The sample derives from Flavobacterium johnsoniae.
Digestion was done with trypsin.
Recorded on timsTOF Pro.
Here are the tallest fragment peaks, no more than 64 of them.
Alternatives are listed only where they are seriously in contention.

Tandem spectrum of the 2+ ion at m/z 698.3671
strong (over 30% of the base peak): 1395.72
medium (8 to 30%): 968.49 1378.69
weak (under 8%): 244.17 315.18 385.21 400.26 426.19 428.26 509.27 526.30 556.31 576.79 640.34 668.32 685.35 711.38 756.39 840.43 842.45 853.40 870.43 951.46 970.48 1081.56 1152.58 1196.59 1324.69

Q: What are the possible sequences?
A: AKDIQEANPNAPK - very strong

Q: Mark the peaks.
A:
m/z 244.17: y2
m/z 400.26: a4
m/z 428.26: b4
m/z 509.27: y5-NH3
m/z 526.30: y5
m/z 556.31: b5
m/z 576.79: b11 2+
m/z 640.34: y6
m/z 668.32: b6-NH3
m/z 685.35: b6
m/z 711.38: y7
m/z 756.39: b7
m/z 840.43: y8
m/z 853.40: b8-NH3
m/z 870.43: b8
m/z 951.46: y9-NH3
m/z 968.49: y9
m/z 1081.56: y10
m/z 1152.58: b11
m/z 1196.59: y11
m/z 1324.69: y12
m/z 1395.72: precursor

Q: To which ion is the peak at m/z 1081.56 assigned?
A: m/z 1081.56 = y10; the last 10 residues (IQEANPNAPK), charge 1+.